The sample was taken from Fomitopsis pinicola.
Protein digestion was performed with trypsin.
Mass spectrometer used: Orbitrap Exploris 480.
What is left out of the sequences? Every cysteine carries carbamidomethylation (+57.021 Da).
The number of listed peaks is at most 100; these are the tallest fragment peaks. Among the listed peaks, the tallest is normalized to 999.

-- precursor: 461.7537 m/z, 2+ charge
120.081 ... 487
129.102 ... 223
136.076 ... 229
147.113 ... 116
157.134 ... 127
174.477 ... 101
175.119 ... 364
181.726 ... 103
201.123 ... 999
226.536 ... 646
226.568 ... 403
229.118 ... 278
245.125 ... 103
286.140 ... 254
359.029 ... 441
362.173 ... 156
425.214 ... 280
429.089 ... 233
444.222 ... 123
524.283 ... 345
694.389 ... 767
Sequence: DLGIVYSR (99%)
Modified residues: none; Elemental formula: C41H67N11O13; Calculated mass: 921.4920 Da; Mass error: +0.9 ppm; Cleavages seen: 5 of 7; Observed mass: 921.493 Da
Fragment assignments:
| m/z | ion |
|---|---|
| 136.076 | Imm-Y |
| 175.119 | y1+ |
| 201.123 | a2+ |
| 229.118 | b2+ |
| 245.125 | y2-NH3+ |
| 286.140 | b3+ |
| 425.214 | y3+ |
| 524.283 | y4+ |
| 694.389 | y6+ |